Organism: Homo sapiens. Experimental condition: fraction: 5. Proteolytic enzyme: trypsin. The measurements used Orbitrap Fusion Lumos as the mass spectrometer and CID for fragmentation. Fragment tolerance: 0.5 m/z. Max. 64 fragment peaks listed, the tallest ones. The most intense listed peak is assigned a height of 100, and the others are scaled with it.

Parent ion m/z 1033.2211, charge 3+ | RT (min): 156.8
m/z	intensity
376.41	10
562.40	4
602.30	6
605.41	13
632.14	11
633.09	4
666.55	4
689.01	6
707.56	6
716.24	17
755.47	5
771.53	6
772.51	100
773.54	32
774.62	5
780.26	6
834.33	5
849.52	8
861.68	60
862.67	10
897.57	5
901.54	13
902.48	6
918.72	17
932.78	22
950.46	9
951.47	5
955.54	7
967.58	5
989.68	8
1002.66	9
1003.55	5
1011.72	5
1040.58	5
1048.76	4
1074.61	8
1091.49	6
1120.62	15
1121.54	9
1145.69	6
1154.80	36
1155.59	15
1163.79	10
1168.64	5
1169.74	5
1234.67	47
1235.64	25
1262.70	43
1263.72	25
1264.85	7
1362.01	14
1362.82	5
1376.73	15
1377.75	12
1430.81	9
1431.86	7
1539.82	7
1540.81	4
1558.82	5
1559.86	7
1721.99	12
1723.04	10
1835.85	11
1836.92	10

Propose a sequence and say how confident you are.
(+229.16)-VFEPFTGLNPVQYNPYTEPLWK(+229.16) - 99%

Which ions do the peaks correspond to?
* 376.41 = y1+
* 562.40 = y2+
* 605.41 = b3+
* 632.14 = y8++
* 689.01 = y9++
* 716.24 = b11++
* 755.47 = y4-NH3+
* 772.51 = y4+
* 773.54 = y4+ M+1
* 834.33 = y11++
* 849.52 = b5+
* 861.68 = b13++
* 901.54 = y5+
* 902.48 = y5+ M+1
* 918.72 = b14++
* 932.78 = y13++
* 950.46 = b6+
* 951.47 = b6+ M+1
* 989.68 = y14++
* 1002.66 = y6+
* 1003.55 = y6+ M+1
* 1048.76 = b16++
* 1074.61 = y16++
* 1120.62 = b8+
* 1121.54 = b8+ M+1
* 1154.80 = b18-H2O++
* 1163.79 = b18++
* 1234.67 = b9+
* 1235.64 = b9+ M+1
* 1262.70 = y8+
* 1263.72 = y8+ M+1
* 1362.01 = b21++
* 1376.73 = y9+
* 1377.75 = y9+ M+1
* 1430.81 = b11+
* 1431.86 = b11+ M+1
* 1539.82 = y10+
* 1558.82 = b12+
* 1721.99 = b13+
* 1723.04 = b13+ M+1
* 1835.85 = b14+
* 1836.92 = b14+ M+1

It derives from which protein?
Cytoplasmic dynein 2 heavy chain 1 (DYNC2H1, Q8NCM8), residues 361 to 382.